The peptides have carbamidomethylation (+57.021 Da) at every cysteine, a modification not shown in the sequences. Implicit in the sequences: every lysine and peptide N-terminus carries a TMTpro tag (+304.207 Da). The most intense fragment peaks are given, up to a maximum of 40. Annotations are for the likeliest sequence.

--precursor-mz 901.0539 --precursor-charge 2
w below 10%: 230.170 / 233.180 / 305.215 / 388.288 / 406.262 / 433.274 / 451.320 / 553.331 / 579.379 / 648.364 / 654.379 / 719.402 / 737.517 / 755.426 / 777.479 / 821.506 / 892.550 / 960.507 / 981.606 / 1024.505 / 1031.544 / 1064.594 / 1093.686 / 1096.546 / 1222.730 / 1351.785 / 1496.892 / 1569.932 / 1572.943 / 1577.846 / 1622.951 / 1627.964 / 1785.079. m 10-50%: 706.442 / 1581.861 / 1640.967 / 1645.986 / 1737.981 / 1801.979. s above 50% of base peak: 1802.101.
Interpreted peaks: 305.215 whole tag | 451.320 y1+ | 579.379 y2+ | 737.517 b1+ | 821.506 y4+ | 892.550 parent-NH3++ | 1064.594 y6+ | 1093.686 b4+ | 1222.730 b5+
Peptide call: KNELEQK (probable)
Theoretical neutral mass: 1800.0927 Da | Error: +0.3 ppm | Intensity explained: 11% | Source protein: 26S proteasome non-ATPase regulatory subunit 14-like (LOC103052409, A0A9F2RCF2) | Position in protein: 85-91 | Residues the ladder does not order: N2-E3

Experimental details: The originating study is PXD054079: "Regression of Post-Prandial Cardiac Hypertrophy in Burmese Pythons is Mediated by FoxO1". The origin of the sample is Python bivittatus. The sample: material: heart ventricle tissue; mixed: pooled feeding timepoints (TMT multiplex). Digestion: trypsin. Data acquired on Q Exactive HF-X. The peak lists were processed by MaxQuant, which moves fragments of known charge to their 1+ m/z.